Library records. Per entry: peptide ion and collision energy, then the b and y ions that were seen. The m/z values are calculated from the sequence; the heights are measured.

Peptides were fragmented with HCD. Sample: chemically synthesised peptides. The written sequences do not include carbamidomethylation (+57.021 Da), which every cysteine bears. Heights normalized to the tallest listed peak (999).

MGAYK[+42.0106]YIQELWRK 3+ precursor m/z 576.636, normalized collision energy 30
147.113 : 40 [y1]
189.069 : 130 [b2]
260.106 : 80 [b3]
303.214 : 30 [y2]
489.293 : 80 [y3]
568.317 : 110 [y8²⁺]
602.377 : 80 [y4]
653.369 : 270 [y9²⁺]
731.420 : 150 [y5]
734.901 : 350 [y10²⁺]
756.339 : 30 [b6]
770.420 : 260 [y11²⁺]
798.930 : 999 [y12²⁺]
859.478 : 240 [y6]
972.562 : 100 [y7]
1135.626 : 140 [y8]

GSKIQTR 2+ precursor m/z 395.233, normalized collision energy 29
145.061 : 50 [b2]
175.119 : 80 [y1]
273.156 : 60 [b3]
276.167 : 90 [y2]
323.206 : 270 [y5²⁺]
366.722 : 130 [y6²⁺]
404.225 : 569 [y3]
517.309 : 999 [y4]
645.404 : 180 [y5]

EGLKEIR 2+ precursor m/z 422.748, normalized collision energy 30
175.119 : 270 [y1]
187.071 : 150 [b2]
273.174 : 240 [y4²⁺]
288.203 : 420 [y2]
329.716 : 130 [y5²⁺]
358.227 : 460 [y6²⁺]
417.246 : 999 [y3]
428.250 : 20 [b4]
545.341 : 719 [y4]
557.293 : 30 [b5]
658.425 : 110 [y5]
670.377 : 20 [b6]
715.446 : 80 [y6]

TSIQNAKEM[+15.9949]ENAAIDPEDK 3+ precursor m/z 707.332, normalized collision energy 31
147.113 : 128 [y1]
189.087 : 213 [b2]
262.140 : 170 [y2]
302.171 : 21 [b3]
430.230 : 42 [b4]
488.235 : 999 [y4]
603.262 : 298 [y5]
615.310 : 42 [b6]
667.306 : 106 [b12²⁺]
716.346 : 213 [y6]
753.343 : 21 [y13²⁺]
787.383 : 298 [y7]
788.862 : 106 [y14²⁺]
845.883 : 213 [y15²⁺]
858.420 : 149 [y8]
909.912 : 149 [y16²⁺]
966.454 : 85 [y17²⁺]
972.463 : 42 [y9]

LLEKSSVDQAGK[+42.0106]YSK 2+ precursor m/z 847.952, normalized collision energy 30
147.113 : 70 [y1]
227.175 : 430 [b2]
234.145 : 210 [y2]
356.218 : 190 [b3]
397.208 : 280 [y3]
484.313 : 100 [b4]
567.314 : 70 [y4]
571.345 : 200 [b5]
624.335 : 290 [y5]
649.851 : 10 [b12²⁺]
658.377 : 60 [b6]
670.346 : 619 [y12²⁺]
695.372 : 230 [y6]
734.868 : 529 [y13²⁺]
757.445 : 90 [b7]
791.410 : 220 [y14²⁺]
823.431 : 300 [y7]
872.472 : 160 [b8]
938.458 : 470 [y8]
1000.531 : 60 [b9]
1037.526 : 220 [y9]
1124.558 : 480 [y10]
1128.589 : 30 [b11]
1211.590 : 999 [y11]
1298.695 : 80 [b12]
1339.685 : 200 [y12]
1461.758 : 20 [b13]
1468.728 : 160 [y13]
1548.790 : 10 [b14]

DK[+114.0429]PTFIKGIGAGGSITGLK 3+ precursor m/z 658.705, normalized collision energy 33
147.113 : 120 [y1]
159.113 : 10 [y3²⁺]
260.197 : 40 [y2]
317.218 : 90 [y3]
358.172 : 290 [b2]
418.266 : 170 [y4]
455.225 : 10 [b3]
501.274 : 20 [b8²⁺]
531.350 : 40 [y5]
579.846 : 180 [y13²⁺]
618.382 : 30 [y6]
636.388 : 80 [y14²⁺]
650.356 : 20 [b12²⁺]
675.404 : 70 [y7]
703.341 : 40 [b5]
709.922 : 100 [y15²⁺]
732.425 : 270 [y8]
760.446 : 140 [y16²⁺]
803.462 : 130 [y9]
808.972 : 999 [y17²⁺]
816.425 : 50 [b6]
860.484 : 709 [y10]
973.568 : 150 [y11]
1001.541 : 40 [b8]
1030.589 : 709 [y12]
1158.684 : 320 [y13]
1271.768 : 80 [y14]
1418.837 : 20 [y15]